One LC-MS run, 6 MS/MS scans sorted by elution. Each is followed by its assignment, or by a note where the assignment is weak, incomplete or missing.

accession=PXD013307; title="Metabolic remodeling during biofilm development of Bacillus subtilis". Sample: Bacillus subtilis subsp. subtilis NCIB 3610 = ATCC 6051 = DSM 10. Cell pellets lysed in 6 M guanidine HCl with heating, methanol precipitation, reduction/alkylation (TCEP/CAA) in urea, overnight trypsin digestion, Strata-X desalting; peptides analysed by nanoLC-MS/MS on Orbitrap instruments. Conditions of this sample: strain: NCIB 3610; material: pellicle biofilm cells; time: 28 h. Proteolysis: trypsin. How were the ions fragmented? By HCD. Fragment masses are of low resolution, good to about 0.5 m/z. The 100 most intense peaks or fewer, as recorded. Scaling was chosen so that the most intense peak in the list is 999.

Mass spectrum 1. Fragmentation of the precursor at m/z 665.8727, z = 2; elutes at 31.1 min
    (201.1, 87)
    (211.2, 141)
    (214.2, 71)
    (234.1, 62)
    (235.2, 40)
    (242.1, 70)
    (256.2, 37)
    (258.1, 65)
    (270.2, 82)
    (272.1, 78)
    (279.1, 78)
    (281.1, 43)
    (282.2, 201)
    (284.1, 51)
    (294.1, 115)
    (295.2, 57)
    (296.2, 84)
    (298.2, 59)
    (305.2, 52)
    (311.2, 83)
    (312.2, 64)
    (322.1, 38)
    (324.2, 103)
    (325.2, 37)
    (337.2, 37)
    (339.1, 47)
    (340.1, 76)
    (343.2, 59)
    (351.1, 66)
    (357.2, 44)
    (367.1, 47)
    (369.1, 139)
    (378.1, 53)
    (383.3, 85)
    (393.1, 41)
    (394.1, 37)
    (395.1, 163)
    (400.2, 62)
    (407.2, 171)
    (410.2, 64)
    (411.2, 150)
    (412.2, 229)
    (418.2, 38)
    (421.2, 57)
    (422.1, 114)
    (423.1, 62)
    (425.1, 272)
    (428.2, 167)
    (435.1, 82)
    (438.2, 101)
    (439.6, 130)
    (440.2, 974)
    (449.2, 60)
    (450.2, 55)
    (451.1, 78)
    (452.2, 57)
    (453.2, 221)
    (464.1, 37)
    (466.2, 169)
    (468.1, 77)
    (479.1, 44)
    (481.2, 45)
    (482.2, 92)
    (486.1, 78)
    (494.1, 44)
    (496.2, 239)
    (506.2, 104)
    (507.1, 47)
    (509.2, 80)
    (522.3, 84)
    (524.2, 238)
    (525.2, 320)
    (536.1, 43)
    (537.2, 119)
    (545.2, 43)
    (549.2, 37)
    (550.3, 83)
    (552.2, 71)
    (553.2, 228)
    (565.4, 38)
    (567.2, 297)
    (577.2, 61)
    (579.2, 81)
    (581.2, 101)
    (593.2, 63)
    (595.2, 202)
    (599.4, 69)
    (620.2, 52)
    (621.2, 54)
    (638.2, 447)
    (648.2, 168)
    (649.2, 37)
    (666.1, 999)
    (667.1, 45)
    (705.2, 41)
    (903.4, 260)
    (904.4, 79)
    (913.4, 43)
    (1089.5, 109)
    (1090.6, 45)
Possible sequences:
#1 KIWPTSAEIASK - 99%
Annotation:
m/z 234.1: y2
m/z 305.2: y3
m/z 418.2: y4
m/z 705.2: y7
m/z 903.4: y9
m/z 1089.5: y10
m/z 242.1: b2
m/z 428.2: b3
m/z 525.2: b4
m/z 913.4: b8
m/z 410.2: b3-H2O
m/z 411.2: b3-NH3
m/z 214.2: a2
m/z 904.4: y9 iso1
m/z 1090.6: y10 iso1

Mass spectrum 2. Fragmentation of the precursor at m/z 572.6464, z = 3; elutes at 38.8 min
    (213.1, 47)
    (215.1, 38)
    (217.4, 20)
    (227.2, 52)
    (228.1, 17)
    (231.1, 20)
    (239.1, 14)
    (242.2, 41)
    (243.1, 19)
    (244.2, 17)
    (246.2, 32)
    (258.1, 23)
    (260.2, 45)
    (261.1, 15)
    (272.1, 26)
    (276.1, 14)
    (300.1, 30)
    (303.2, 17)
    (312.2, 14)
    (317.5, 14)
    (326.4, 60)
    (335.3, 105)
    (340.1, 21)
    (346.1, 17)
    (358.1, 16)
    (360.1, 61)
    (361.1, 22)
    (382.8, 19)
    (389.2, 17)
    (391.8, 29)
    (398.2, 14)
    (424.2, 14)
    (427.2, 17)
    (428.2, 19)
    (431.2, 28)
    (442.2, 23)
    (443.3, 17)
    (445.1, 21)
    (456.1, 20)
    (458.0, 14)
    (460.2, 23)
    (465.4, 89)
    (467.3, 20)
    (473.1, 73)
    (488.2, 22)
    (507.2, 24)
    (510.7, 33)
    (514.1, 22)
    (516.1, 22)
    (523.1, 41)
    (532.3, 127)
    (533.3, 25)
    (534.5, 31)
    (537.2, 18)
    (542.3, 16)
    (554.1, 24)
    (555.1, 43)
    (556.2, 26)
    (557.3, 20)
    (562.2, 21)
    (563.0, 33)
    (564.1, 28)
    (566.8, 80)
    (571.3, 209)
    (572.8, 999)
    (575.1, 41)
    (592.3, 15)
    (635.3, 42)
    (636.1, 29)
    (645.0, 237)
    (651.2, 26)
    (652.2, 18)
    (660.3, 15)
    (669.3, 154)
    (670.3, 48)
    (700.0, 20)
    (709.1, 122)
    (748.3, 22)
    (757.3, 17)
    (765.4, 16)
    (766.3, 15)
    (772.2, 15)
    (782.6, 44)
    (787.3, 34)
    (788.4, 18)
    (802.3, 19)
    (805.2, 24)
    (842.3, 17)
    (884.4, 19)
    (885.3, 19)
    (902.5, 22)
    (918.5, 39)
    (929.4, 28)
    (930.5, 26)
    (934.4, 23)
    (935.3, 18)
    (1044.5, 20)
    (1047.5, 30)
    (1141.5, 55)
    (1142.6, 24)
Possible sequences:
#1 DAIKFPDFIHTQKR - 99%
Annotation:
m/z 303.2: y2
m/z 431.2: y3
m/z 532.3: y4
m/z 669.3: y5
m/z 335.3: y5²⁺
m/z 391.8: y6²⁺
m/z 929.4: y7
m/z 465.4: y7²⁺
m/z 1044.5: y8
m/z 1141.5: y9
m/z 645.0: y10²⁺
m/z 709.1: y11²⁺
m/z 473.1: y11³⁺
m/z 300.1: b3
m/z 428.2: b4
m/z 575.1: b5
m/z 787.3: b7
m/z 934.4: b8
m/z 1047.5: b9
m/z 272.1: a3
m/z 566.8: parent-H2O³⁺
m/z 533.3: y4 iso1
m/z 670.3: y5 iso1
m/z 788.4: b7 iso1
m/z 1142.6: y9 iso1

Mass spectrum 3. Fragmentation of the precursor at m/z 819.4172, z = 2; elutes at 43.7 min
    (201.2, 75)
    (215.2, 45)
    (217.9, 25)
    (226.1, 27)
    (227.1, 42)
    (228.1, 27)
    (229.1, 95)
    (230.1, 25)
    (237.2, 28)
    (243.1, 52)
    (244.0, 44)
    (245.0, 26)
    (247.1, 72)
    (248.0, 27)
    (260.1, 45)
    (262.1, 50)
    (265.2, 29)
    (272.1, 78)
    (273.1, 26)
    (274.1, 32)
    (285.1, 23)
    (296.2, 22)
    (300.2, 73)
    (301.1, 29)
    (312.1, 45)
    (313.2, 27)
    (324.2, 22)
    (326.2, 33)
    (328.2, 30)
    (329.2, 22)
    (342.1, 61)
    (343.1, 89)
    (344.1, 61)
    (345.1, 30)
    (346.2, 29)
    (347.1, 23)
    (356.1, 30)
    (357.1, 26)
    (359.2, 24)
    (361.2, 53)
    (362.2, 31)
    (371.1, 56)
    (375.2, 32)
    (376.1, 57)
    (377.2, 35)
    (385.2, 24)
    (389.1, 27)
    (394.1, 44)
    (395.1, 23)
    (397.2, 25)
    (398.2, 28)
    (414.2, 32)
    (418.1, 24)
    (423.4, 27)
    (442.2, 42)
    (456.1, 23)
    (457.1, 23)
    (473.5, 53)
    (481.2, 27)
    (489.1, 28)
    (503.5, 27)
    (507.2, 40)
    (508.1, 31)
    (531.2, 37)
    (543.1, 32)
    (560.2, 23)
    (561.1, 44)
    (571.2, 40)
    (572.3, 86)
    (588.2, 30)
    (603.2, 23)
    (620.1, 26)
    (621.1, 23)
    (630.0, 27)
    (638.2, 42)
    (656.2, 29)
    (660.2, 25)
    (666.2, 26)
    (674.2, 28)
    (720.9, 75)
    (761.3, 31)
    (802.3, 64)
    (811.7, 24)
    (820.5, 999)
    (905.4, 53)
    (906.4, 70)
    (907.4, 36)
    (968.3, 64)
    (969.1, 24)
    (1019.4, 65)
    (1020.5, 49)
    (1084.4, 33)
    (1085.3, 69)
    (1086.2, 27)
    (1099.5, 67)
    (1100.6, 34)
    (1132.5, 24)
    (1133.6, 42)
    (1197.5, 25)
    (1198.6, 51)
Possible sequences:
#1 YTELLLGETNDELK - 90%
Annotation:
m/z 260.1: y2
m/z 389.1: y3
m/z 905.4: y8
m/z 265.2: b2
m/z 394.1: b3
m/z 507.2: b4
m/z 620.1: b5
m/z 247.1: b2-H2O
m/z 376.1: b3-H2O
m/z 489.1: b4-H2O
m/z 237.2: a2

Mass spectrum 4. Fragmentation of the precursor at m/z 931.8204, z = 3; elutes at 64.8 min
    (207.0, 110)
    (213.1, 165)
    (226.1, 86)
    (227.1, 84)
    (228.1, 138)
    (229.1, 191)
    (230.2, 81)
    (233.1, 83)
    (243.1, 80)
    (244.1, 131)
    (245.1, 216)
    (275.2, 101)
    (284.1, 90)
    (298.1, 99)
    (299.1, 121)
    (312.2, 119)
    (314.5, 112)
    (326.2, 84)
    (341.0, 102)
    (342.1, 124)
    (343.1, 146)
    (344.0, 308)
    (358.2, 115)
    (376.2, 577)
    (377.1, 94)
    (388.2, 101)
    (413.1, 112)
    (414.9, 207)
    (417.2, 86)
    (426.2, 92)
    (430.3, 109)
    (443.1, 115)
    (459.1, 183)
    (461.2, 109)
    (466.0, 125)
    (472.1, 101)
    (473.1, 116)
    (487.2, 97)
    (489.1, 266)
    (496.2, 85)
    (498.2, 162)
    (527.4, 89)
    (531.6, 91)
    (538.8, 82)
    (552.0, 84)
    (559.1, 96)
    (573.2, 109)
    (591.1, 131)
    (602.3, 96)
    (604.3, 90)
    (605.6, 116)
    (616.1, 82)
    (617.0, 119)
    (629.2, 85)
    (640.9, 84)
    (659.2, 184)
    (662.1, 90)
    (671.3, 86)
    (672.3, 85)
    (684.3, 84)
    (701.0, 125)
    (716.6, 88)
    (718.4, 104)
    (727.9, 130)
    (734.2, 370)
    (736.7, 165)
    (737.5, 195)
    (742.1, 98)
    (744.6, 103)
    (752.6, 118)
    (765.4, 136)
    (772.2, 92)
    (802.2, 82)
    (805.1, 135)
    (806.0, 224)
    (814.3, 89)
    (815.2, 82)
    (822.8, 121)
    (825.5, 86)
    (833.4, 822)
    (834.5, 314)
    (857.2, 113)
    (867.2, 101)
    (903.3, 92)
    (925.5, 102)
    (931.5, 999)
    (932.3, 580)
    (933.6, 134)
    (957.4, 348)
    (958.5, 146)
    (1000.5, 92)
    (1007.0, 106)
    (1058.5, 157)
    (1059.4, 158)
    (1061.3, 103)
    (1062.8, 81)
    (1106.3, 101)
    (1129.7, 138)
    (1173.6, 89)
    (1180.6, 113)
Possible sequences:
#1 RVSPFFVPMM[Oxidation]IPDMATGQISIALGAK - 70%
#2 RVSPFFVPMMIPDM[Oxidation]ATGQISIALGAK - 15%
#3 RVSPFFVPM[Oxidation]MIPDMATGQISIALGAK - 15%
Annotation (first sequence):
m/z 275.2: y3
m/z 388.2: y4
m/z 459.1: y5
m/z 957.4: y10
m/z 1058.5: y11
m/z 736.7: y15²⁺
m/z 343.1: b3
m/z 734.2: b6
m/z 833.4: b7
m/z 417.2: b7²⁺
m/z 228.1: a2
m/z 834.5: b7 iso1
m/z 958.5: y10 iso1

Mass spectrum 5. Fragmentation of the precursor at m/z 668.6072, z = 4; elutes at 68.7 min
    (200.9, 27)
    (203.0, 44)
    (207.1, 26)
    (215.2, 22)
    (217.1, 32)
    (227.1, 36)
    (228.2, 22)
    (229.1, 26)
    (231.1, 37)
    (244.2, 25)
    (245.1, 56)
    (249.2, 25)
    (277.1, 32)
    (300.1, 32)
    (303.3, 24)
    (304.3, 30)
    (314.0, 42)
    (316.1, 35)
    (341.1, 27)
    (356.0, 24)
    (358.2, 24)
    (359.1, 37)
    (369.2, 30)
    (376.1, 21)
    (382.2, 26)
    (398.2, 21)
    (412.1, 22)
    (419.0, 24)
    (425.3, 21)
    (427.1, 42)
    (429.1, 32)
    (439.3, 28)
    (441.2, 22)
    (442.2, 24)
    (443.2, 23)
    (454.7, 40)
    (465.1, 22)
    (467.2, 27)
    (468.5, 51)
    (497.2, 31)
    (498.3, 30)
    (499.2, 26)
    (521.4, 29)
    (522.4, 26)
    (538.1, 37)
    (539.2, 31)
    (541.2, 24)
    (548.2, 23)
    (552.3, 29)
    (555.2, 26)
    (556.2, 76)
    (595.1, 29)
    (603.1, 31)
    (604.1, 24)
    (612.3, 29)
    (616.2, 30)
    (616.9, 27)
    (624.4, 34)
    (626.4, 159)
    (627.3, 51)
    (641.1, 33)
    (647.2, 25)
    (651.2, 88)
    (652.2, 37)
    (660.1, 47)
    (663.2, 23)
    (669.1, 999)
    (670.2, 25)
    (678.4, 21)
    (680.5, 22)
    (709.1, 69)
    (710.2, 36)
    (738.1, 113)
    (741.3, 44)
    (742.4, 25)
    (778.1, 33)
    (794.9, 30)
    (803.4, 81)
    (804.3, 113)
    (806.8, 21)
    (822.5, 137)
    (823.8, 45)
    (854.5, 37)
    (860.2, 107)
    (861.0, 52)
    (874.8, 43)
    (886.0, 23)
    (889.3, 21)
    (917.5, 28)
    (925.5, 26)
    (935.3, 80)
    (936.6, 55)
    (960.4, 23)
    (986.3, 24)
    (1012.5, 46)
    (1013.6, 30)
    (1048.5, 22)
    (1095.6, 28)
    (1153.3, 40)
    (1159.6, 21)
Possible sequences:
#1 ALTNDPDILLMDEAFSALDPLIRK - 99%
Annotation:
m/z 303.3: y2
m/z 626.4: y5
m/z 741.3: y6
m/z 854.5: y7
m/z 925.5: y8
m/z 1012.5: y9
m/z 1159.6: y10
m/z 680.5: y12²⁺
m/z 738.1: y13²⁺
m/z 803.4: y14²⁺
m/z 860.2: y15²⁺
m/z 612.3: b6
m/z 382.2: b4-H2O
m/z 497.2: b5-H2O
m/z 1048.5: b10-H2O
m/z 627.3: y5 iso1
m/z 742.4: y6 iso1
m/z 1013.6: y9 iso1

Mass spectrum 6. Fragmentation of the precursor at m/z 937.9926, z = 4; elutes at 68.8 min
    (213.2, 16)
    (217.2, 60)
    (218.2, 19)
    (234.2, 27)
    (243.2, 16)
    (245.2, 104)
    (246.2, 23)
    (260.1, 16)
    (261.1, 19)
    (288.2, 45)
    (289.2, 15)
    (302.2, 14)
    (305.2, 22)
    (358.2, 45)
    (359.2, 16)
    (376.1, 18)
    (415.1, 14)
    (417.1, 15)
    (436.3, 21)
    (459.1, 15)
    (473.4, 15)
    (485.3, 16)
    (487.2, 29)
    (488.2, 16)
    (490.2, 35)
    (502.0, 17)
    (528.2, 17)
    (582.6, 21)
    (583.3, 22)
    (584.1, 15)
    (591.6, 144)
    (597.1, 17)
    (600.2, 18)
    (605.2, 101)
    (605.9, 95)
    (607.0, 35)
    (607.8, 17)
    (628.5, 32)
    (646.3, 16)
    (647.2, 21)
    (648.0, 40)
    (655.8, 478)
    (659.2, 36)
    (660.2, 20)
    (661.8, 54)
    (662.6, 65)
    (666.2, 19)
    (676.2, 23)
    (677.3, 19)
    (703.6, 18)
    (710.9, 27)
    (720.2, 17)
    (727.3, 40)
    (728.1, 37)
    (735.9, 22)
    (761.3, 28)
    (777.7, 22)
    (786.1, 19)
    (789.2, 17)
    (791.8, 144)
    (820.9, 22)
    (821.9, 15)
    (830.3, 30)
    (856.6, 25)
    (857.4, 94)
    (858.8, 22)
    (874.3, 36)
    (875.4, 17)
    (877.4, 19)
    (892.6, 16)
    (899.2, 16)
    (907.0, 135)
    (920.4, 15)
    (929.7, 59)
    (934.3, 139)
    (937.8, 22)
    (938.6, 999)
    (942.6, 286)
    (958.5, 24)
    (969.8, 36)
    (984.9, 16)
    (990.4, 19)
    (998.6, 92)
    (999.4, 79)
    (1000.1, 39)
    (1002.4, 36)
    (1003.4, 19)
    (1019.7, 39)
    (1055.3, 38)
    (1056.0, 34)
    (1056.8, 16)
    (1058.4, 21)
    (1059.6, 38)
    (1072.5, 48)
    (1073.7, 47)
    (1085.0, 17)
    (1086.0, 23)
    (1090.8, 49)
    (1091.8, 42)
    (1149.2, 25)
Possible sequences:
#1 SGALRDMVQNHIMQMVALLAMEPPIKLNTEEIR - 99%
Annotation:
m/z 288.2: y2
m/z 761.3: y6
m/z 655.8: y11²⁺
m/z 934.3: y16²⁺
m/z 485.3: b5
m/z 600.2: b6
m/z 830.3: b8
m/z 958.5: b9
m/z 1072.5: b10
m/z 605.2: b11²⁺
m/z 661.8: b12²⁺
m/z 727.3: b13²⁺
m/z 791.8: b14²⁺
m/z 998.6: b18²⁺
m/z 1090.8: b20²⁺